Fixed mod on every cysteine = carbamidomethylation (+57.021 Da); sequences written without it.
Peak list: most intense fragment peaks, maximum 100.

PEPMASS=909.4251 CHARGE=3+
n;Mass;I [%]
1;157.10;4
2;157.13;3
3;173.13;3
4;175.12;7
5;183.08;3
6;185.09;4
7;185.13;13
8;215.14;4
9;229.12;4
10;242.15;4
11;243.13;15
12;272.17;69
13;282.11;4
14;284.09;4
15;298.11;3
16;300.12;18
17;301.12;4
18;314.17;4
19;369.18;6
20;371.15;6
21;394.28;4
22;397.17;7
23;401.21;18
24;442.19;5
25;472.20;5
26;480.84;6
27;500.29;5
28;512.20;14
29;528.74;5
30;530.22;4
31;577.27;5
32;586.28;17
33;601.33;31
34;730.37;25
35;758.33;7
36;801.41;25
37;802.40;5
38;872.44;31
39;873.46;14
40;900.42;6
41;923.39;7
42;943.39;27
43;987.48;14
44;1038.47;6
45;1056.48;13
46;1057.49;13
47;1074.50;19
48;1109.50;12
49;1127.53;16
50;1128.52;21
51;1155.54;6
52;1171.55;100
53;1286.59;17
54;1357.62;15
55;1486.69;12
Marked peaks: y1 (175.12), y2 (272.17), y3 (401.21), y4 (500.29), y5 (601.33), y6 (730.37), y7 (801.41), y8 (872.44), y9 (987.48), y10 (1074.50), y11 (1171.55), y11^2+ (586.28), y12 (1286.59), y13 (1357.62), y14 (1486.69), b3 (301.12), b9 (943.39), b10 (1056.48), b11 (1127.53), y10-NH3 (1057.49), y11-H2O^2+ (577.27), b3-NH3 (284.09), b4-NH3 (397.17), b5-NH3 (512.20), b10-H2O (1038.47), b11-H2O (1109.50), internal PS-CO (157.10), internal LA-CO (157.13), internal PS (185.09), internal LA (185.13), internal LE-CO (215.14), internal DL (229.12), internal GLA (242.15), internal LE (243.13), internal DPS-H2O (282.11), internal DPS (300.12), internal ALE (314.17), internal ADPS (371.15), internal PSDAA (442.19), b11 iso1 (1128.52)
Leading candidate: QGDLDLDEGLALEADPSDAAETVEPR
Est. probability: 99%
Not ruled out: -
PTMs: none | Mass error: -1.2 ppm | Matched intensity: 88% | Bonds covered: 18 of 25 | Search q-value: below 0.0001 | Source protein: Cell division protein ZipA (zipA, Q9I3I5) | Residues: 97-122 | Species: Pseudomonas aeruginosa

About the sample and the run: Source species: Pseudomonas aeruginosa PAO1. Experimental condition: material: cells; medium: M9 minimal medium; time: 16 h (mid-log phase). Peptides were produced with trypsin as the protease. Acquired on Q Exactive.